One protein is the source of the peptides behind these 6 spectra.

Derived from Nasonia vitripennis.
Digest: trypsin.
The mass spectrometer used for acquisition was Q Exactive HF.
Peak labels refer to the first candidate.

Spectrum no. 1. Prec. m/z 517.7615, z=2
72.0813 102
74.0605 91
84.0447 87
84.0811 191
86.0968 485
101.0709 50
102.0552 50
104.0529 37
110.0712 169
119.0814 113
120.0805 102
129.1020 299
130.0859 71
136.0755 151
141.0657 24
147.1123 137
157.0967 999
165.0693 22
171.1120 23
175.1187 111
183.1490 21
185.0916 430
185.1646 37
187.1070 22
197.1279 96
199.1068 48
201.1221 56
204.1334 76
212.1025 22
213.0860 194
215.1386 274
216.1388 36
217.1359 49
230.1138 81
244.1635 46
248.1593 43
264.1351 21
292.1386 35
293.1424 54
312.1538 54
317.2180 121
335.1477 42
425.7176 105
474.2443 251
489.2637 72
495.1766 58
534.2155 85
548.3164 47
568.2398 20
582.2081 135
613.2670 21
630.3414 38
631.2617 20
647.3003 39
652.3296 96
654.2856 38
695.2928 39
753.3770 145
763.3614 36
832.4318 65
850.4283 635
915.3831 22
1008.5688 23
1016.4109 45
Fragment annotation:
y1+ +K	147.11
y2+ +G	204.13
y3+ +L	317.22
y5+ +GD	489.26
y6+ +Y	652.33
y7+ +T	753.38
y8+ +P	850.43
y8++	425.72
y9++ +P	474.24
b2+ +SP	185.09
y1-H2O+	129.10
y1-NH3+	130.09
y2-NH3+	187.11
b3-H2O+	264.14
a2+	157.10
int LG	171.11
int PT	199.11
int PTYGD	534.22
int PTYGDL	647.30
T immonium	74.06
K-NH3 immonium	84.08
L/I immonium	86.10
Y immonium	136.08
Match: SPPTYGDLGK
Est. probability: 0.99
Likely co-fragmented peptide: ELPGHTGYLSC(cam)C(cam)R/3 at m/z 517.23, with y1+ 175.12, y2+ 335.15, y3+ 495.18, y4+ 582.21, y5+ 695.29, y7+ 915.38

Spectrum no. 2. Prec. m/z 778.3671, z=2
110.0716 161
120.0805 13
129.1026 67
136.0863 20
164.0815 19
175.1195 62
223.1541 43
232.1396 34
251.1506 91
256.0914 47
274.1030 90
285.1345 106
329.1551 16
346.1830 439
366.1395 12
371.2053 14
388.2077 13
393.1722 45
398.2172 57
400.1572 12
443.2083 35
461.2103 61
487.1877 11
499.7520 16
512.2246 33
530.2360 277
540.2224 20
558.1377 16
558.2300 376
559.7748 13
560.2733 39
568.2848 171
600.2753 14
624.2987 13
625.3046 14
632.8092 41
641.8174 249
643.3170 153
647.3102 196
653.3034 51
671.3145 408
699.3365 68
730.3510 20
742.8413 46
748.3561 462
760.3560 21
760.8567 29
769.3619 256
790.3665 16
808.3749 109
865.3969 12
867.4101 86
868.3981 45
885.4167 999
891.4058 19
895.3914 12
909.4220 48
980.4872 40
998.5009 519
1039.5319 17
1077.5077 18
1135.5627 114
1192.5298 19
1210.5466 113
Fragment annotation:
y1+ +R	175.12
y2+ +G	232.14
y3+ +N	346.18
y4+ +D	461.21
y5+ +V	560.27
y6+ +S	647.31
y7+ +T	748.36
y8+ +H	885.42
y8++	443.21
y9+ +L	998.50
y9++	499.75
y10+ +H	1135.56
y10++	568.28
y11++ +F	641.82
y12++ +D	699.34
y13++ +S	742.84
b3+ +ASD	274.10
b5+ +FH	558.23
b6+ +L	671.31
b7+ +H	808.37
b8+ +T	909.42
b11+ +SVD	1210.55
y3-NH3+	329.16
y7-H2O+	730.35
y8-H2O+	867.41
y8-NH3+	868.40
y9-H2O+	980.49
y10-NH3++	559.77
y11-H2O++	632.81
b3-H2O+	256.09
b5-H2O+	540.22
b6-H2O+	653.30
b7-H2O+	790.37
b8-H2O+	891.41
b10-H2O+	1077.51
b11-H2O+	1192.53
a5+	530.24
a6+	643.32
prec-H2O++	769.36
int HL-CO	223.15
int HL	251.15
int FH	285.13
int HLH	388.21
int FHL	398.22
H immonium	110.07
F immonium	120.08
Match: ASDFHLHTSVDNGR
Est. probability: 0.99

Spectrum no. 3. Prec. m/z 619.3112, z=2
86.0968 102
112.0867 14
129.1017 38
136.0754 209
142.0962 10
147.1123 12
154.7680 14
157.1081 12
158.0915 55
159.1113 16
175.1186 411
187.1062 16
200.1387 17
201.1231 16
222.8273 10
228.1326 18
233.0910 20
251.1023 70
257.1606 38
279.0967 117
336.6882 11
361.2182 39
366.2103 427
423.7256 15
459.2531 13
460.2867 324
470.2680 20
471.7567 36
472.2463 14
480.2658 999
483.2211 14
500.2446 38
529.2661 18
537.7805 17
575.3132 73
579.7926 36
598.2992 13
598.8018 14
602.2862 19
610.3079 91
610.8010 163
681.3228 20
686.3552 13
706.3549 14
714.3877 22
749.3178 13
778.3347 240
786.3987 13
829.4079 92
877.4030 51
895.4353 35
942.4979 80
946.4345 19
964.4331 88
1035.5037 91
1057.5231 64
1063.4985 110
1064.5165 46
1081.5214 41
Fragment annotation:
y1+ +R	175.12
y3+ +SV	361.22
y4+ +V	460.29
y5+ +D	575.31
y6++ +R	366.21
y7++ +D	423.73
y8++ +L	480.27
y9++ +D	537.78
b2+ +YD	279.10
b6+	778.33
b7+ +V	877.40
b8+ +S	964.43
b9+ +V	1063.50
y1-H2O+	157.11
y1-NH3+	158.09
y2-NH3+	257.16
y6-NH3+	714.39
y7-NH3+	829.41
y8-NH3+	942.50
y8-NH3++	471.76
y9-NH3+	1057.52
y9-NH3++	529.27
a2+	251.10
a9+	1035.50
prec-H2O++	610.31
prec-NH3++	610.80
int VS-CO	159.11
int VS	187.11
int DLDR	500.24
L/I immonium	86.10
R-NH3 immonium	112.09
Y immonium	136.08
Match: YDLDRDVSVR
Est. probability: 0.99

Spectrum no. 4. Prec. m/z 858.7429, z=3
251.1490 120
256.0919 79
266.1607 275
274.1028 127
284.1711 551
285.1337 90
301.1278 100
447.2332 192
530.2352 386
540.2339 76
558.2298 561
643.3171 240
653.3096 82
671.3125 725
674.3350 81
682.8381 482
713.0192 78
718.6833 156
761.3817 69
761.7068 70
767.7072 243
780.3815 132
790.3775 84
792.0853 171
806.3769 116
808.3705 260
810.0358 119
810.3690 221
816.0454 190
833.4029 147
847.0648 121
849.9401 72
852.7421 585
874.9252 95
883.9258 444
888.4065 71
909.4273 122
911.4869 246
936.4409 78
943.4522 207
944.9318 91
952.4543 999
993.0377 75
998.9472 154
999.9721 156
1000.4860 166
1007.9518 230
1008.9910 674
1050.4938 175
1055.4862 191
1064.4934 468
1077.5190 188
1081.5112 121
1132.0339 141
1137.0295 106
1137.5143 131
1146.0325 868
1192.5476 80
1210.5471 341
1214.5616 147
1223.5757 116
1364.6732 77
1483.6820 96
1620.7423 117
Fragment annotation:
y2+ +HK	284.17
y3+ +Y	447.23
y12+	1364.67
y12++	682.84
y15++ +SVD	833.40
y16++ +T	883.93
y17++ +H	952.45
y18++ +L	1008.99
y19++ +H	1077.52
y20+++ +F	767.71
b3+ +ASD	274.10
b5+ +FH	558.23
b6+ +L	671.31
b7+ +H	808.37
b8+ +T	909.43
b11+ +SVD	1210.55
b19++	1007.95
b20++ +I	1064.49
b21++ +Y	1146.03
b22++ +H	1214.56
y2-H2O+	266.16
y16-H2O++	874.93
y17-H2O++	943.45
y18-NH3++	1000.49
b3-H2O+	256.09
b6-H2O+	653.31
b11-H2O+	1192.55
b19-H2O++	998.95
b20-H2O++	1055.49
b21-H2O++	1137.03
b21-NH3++	1137.51
a5+	530.24
a6+	643.32
a7+	780.38
prec-H2O+++	852.74
int HL	251.15
int FH	285.13
int YH	301.13
Match: ASDFHLHTSVDNGREFGGSIYHK
Est. probability: 0.99

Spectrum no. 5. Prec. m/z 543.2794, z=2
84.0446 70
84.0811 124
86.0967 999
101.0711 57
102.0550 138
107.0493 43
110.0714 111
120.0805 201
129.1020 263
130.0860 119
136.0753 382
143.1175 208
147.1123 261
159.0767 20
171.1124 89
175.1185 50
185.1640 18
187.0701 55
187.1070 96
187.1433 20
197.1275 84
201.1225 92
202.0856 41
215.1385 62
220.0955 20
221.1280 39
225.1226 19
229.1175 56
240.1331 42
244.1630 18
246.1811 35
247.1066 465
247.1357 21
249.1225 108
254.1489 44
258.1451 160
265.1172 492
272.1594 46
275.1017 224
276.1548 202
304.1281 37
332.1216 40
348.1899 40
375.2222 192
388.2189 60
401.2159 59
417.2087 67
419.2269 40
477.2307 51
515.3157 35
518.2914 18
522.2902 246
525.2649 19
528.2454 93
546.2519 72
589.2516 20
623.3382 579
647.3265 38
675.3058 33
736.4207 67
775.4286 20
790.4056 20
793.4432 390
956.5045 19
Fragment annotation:
y1+ +K	147.11
y2+ +E	276.15
y3+ +V	375.22
y4+ +F	522.29
y5+ +T	623.34
y6+ +L	736.42
y7+ +G	793.44
y8+ +Y	956.50
y1-H2O+	129.10
y1-NH3+	130.09
y2-H2O+	258.15
y7-H2O+	775.43
y7-H2O++	388.22
b2-H2O+	275.10
b3-H2O+	332.12
b5-H2O+	546.25
a1+	102.06
a2+	265.12
int GL-CO	143.12
int GL	171.11
int LT-CO	187.14
int LT-H2O	197.13
int VE-CO	201.12
int LT	215.14
int TF-CO	221.13
int VE	229.12
int TF	249.12
int GLT-H2O	254.15
int GLT	272.16
int TFV	348.19
int GLTF	419.23
int TFVE	477.23
E-H2O immonium	84.04
K-NH3 immonium	84.08
L/I immonium	86.10
F immonium	120.08
Y immonium	136.08
Match: EYGLTFVEK
Est. probability: 0.99

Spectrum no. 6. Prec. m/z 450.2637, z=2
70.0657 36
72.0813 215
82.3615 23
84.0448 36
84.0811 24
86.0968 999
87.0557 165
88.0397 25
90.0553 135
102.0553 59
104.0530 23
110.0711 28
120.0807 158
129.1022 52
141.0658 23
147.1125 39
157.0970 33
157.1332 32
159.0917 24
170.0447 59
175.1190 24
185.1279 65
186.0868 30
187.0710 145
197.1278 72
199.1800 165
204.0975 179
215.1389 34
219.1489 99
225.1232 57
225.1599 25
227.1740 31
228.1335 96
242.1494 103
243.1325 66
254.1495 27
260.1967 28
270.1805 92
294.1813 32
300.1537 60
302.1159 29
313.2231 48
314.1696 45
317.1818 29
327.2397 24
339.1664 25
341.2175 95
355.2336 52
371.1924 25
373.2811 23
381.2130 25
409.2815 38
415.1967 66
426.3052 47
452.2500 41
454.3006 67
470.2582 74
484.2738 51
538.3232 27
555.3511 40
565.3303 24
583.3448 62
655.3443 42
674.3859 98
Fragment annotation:
y1+ +A	90.06
y2+ +N	204.10
y3+ +L	317.18
b2+ +VG	157.10
b3+ +L	270.18
b4+ +A	341.22
b5+ +L	454.30
b6+ +E	583.34
y2-H2O+	186.09
y2-NH3+	187.07
y3-NH3+	300.15
b6-H2O+	565.33
a2+	129.10
a4+	313.22
a5+	426.31
a6+	555.35
int LA-CO	157.13
int LA	185.13
int LE-CO	215.14
int LE-H2O	225.12
int LN	228.13
int GLA	242.15
int LE	243.13
int ALE	314.17
int GLAL	355.23
int LELN	470.26
V immonium	72.08
E-H2O immonium	84.04
L/I immonium	86.10
N immonium	87.06
E immonium	102.06
Match: VGLALELNA
Est. probability: 0.99

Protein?
Voltage-dependent anion-selective channel protein 3 (100120516, A0A7M7GKF6).

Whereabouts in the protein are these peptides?
SPPTYGDLGK (2-11), EYGLTFVEK (65-73), ASDFHLHTSVDNGR (175-188), ASDFHLHTSVDNGREFGGSIYHK (175-197), YDLDRDVSVR (225-234), VGLALELNA (275-283).

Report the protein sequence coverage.
61/283 residues (22%).